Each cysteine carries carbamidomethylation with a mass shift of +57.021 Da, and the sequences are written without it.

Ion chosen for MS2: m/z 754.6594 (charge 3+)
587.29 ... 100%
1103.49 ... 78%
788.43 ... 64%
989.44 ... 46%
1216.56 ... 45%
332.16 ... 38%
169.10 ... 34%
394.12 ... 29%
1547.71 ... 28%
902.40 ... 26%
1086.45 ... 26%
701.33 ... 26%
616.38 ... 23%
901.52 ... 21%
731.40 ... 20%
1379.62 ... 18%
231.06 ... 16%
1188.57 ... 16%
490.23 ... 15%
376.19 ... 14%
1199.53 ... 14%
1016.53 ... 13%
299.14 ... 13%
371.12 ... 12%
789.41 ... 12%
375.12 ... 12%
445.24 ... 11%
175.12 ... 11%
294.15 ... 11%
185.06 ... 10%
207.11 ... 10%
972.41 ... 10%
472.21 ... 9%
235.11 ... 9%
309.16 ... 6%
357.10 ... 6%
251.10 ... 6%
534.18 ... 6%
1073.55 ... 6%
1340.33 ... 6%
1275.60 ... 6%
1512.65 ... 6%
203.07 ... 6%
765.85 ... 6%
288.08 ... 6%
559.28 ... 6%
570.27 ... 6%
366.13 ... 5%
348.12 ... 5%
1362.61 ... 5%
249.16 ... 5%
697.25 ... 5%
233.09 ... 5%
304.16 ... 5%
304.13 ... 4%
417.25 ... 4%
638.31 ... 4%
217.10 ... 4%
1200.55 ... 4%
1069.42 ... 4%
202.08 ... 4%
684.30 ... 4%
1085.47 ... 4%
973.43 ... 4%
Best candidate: DDYYSAPAYLNSNSNPNSNR
Match confidence: very strong, 99%
Modified residues: none | Chemical formula: C95H136N28O37 | Calculated mass: 2260.9621 Da | Mass error: -2.5 ppm | Matched intensity: 68% | Bonds covered: 13 of 19 | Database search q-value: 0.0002 | Neutral mass: 2260.956 Da | Residues whose order the peaks leave open: Y4-A6, P7-A8, N13-S14, S18-N19
Fragment ions:
587.29 ... 100% (y5)
1103.49 ... 78% (y10)
788.43 ... 64% (?)
989.44 ... 46% (y9)
1216.56 ... 45% (y11)
332.16 ... 38% (int(PAY))
169.10 ... 34% (int(AP))
394.12 ... 29% (b3)
1547.71 ... 28% (y14)
902.40 ... 26% (y8)
1086.45 ... 26% (y10-17)
701.33 ... 26% (y6)
616.38 ... 23% (?)
901.52 ... 21% (?)
731.40 ... 20% (?)
1379.62 ... 18% (y12)
231.06 ... 16% (b2)
1188.57 ... 16% (?)
490.23 ... 15% (y4)
376.19 ... 14% (y3)
1199.53 ... 14% (y11-17)
1016.53 ... 13% (?)
299.14 ... 13% (?)
371.12 ... 12% (?)
789.41 ... 12% (?)
375.12 ... 12% (?)
445.24 ... 11% (int(PAYL))
175.12 ... 11% (y1)
294.15 ... 11% (y5^2+)
185.06 ... 10% (?)
207.11 ... 10% (int(AY-28))
972.41 ... 10% (y9-17)
472.21 ... 9% (?)
235.11 ... 9% (int(AY))
309.16 ... 6% (?)
357.10 ... 6% (?)
251.10 ... 6% (int(YS))
534.18 ... 6% (?)
1073.55 ... 6% (?)
1340.33 ... 6% (?)
1275.60 ... 6% (?)
1512.65 ... 6% (?)
203.07 ... 6% (a2)
765.85 ... 6% (y14-17^2+)
288.08 ... 6% (?)
559.28 ... 6% (?)
570.27 ... 6% (y5-17)
366.13 ... 5% (a3)
348.12 ... 5% (?)
1362.61 ... 5% (y12-17)
249.16 ... 5% (?)
697.25 ... 5% (b6-18)
233.09 ... 5% (int(YS-18))
304.16 ... 5% (?)
304.13 ... 4% (?)
417.25 ... 4% (?)
638.31 ... 4% (?)
217.10 ... 4% (?)
1200.55 ... 4% (?)
1069.42 ... 4% (?)
202.08 ... 4% (int(NS))
684.30 ... 4% (y6-17)
1085.47 ... 4% (y10-18)
973.43 ... 4% (?)

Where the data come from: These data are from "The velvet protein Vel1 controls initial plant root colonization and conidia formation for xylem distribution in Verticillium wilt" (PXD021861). The sample was sourced from Verticillium dahliae JR2. Sample details: strain: JR2; material: mycelium; medium: potato dextrose medium; time: 72 h growth; extract: GFP-Trap affinity pull-down. Digested with trypsin. Instrument: Q Exactive HF. Where isotope peaks gave a fragment's charge, it was converted to its singly charged m/z.